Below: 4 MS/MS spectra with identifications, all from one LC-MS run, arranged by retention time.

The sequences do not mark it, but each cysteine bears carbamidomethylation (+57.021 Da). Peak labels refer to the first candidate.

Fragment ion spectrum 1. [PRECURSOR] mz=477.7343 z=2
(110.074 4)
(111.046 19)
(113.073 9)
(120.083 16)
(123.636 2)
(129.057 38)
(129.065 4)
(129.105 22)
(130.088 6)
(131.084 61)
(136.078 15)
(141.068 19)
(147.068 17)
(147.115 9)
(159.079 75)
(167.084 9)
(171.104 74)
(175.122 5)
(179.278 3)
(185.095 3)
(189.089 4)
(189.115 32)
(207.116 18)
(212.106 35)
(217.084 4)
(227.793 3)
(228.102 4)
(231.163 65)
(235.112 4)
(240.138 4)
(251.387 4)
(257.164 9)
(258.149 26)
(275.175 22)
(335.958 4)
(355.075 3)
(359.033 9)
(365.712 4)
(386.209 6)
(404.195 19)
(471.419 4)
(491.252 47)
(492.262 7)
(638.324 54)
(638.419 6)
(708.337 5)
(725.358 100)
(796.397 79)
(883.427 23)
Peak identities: immonium F = 120.083; y1-H2O = 129.105; y1-NH3 = 130.088; a2 = 131.084; b2-H2O = 141.068; y1 = 147.115; b2 = 159.079; int. SE-CO = 189.089; int. SF-CO = 207.116; b3-H2O = 212.106; int. SE = 217.084; int. SF = 235.112; y2-H2O = 257.164; y2-NH3 = 258.149; y2 = 275.175; y3-H2O = 386.209; y4 = 491.252; y5 = 638.324; y6-NH3 = 708.337; y6 = 725.358; y7 = 796.397; y8 = 883.427
Ranked matches: {"ASASFSEQK": "99%"}
Elemental formula: C40H63N11O16
Calculated mass: 953.4454 Da
From protein: Kin of IRRE-like protein 2 (KIRREL2, Q6UWL6)
Protein's organism: Homo sapiens

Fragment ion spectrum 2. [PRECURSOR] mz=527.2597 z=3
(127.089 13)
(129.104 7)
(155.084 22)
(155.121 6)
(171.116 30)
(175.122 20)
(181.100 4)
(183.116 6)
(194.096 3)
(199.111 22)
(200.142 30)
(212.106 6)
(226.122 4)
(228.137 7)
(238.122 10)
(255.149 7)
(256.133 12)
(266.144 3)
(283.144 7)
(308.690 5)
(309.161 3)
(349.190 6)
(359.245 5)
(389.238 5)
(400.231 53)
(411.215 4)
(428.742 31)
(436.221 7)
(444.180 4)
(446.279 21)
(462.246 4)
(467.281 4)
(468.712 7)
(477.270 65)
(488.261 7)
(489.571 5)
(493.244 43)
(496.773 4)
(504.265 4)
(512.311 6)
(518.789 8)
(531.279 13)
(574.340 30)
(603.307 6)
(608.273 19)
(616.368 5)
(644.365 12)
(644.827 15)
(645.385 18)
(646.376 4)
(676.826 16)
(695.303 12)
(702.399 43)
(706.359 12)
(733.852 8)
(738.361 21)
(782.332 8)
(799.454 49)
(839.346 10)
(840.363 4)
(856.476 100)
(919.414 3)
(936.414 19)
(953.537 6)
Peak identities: y1 = 175.122; a2 = 200.142; b2 = 228.137; y5-H2O²⁺ = 238.122; b4²⁺ = 266.144; y3 = 349.190; y4 = 436.221; int. PGSSD = 444.180; b4-CH4SO = 467.281; y10²⁺ = 468.712; y5 = 493.244; b4 = 531.279; y12²⁺ = 603.307; y6 = 608.273; a5 = 616.368; b5 = 644.365; y13-CH4SO²⁺ = 644.827; y13²⁺ = 676.826; y7 = 695.303; y8 = 782.332; y10 = 936.414
Ranked matches: {"NLM(+15.99)RIPGSSDGSSSR": "99%"}
Elemental formula: C61H106N22O25S
Calculated mass: 1578.7420 Da
From protein: Kin of IRRE-like protein 2 (KIRREL2, Q6UWL6)
Protein's organism: Homo sapiens

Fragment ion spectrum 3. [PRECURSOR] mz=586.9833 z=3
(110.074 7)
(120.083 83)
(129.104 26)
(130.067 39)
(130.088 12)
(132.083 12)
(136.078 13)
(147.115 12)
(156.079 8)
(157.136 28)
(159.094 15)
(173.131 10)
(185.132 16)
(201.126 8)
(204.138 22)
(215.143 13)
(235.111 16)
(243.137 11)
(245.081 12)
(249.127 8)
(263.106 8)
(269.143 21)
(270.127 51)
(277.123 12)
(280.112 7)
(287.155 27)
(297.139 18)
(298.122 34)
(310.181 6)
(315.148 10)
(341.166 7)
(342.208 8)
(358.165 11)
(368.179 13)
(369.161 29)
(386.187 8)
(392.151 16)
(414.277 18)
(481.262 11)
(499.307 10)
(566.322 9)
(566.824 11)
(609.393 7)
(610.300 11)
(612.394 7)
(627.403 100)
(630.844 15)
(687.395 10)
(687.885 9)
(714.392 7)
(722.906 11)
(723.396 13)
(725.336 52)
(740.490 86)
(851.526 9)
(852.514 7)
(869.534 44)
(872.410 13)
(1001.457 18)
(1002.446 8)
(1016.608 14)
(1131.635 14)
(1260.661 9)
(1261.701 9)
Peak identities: immonium F = 120.083; y1-H2O = 129.104; y1-NH3 = 130.088; y1 = 147.115; int. AL-CO = 157.136; immonium W = 159.094; int. AL = 185.132; y2 = 204.138; int. LE-CO = 215.143; int. DF-CO = 235.111; int. LE = 243.137; int. ED = 245.081; int. FE-CO = 249.127; int. DF = 263.106; int. FE = 277.123; a2 = 287.155; b2-H2O = 297.139; b2-NH3 = 298.122; b2 = 315.148; int. LED = 358.165; b3-H2O = 368.179; b3-NH3 = 369.161; b3 = 386.187; int. EDF = 392.151; y4 = 414.277; b4-H2O = 481.262; y10²⁺ = 566.322; y10²⁺+i = 566.824; y6 = 627.403; y11²⁺ = 630.844; y13-NH3²⁺ = 714.392; y13²⁺ = 722.906; b6-H2O = 725.336; y7 = 740.490; y8-H2O = 851.526; y8-NH3 = 852.514; y8 = 869.534; b7-H2O = 872.410; b8-H2O = 1001.457; y9 = 1016.608; y10 = 1131.635
Ranked matches: {"QWALEDFEIGRPLGK": "90%"}
Elemental formula: C81H123N21O23
Calculated mass: 1757.9101 Da

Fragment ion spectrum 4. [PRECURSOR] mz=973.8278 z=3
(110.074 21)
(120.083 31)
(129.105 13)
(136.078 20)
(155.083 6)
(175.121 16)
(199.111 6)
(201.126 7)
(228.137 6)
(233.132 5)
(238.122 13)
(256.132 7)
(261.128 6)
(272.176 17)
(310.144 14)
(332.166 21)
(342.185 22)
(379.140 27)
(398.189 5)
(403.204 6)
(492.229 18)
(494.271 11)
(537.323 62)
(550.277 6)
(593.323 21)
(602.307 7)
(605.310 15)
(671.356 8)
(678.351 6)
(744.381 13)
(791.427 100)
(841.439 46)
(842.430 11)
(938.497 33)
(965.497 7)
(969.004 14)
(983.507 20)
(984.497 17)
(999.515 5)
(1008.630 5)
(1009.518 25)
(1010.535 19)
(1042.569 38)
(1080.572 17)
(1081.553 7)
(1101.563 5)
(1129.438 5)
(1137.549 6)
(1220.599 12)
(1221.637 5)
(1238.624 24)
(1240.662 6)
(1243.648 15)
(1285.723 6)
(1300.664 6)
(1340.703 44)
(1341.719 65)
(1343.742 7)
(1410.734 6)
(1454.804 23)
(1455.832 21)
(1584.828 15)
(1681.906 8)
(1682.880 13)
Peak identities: immonium H = 110.074; immonium F = 120.083; immonium Y = 136.078; y1 = 175.121; b2 = 199.111; int. PGT-H2O = 238.122; int. PGT = 256.132; y2 = 272.176; int. PPD = 310.144; int. PYA = 332.166; int. PPF = 342.185; int. PYAA = 403.204; int. PPDLA = 494.271; int. PYAAF = 550.277; y5 = 593.323; int. PPFPY = 602.307; y13²⁺ = 744.381; y7 = 791.427; y15²⁺ = 841.439; y8 = 938.497; y18²⁺ = 969.004; y10 = 1080.572; b13 = 1238.624; y11 = 1243.648; y12 = 1340.703; y14 = 1584.828
Ranked matches: {"PTSFGPPDLAPGTPPFPYAAFPTPSHPR": "90%"}
Elemental formula: C139H195N33O37
Calculated mass: 2918.4392 Da
From protein: Kin of IRRE-like protein 2 (KIRREL2, Q6UWL6)
Protein's organism: Homo sapiens

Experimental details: The material is from Homo sapiens. Peptides were produced with trypsin as the protease. Fragmentation mode: HCD.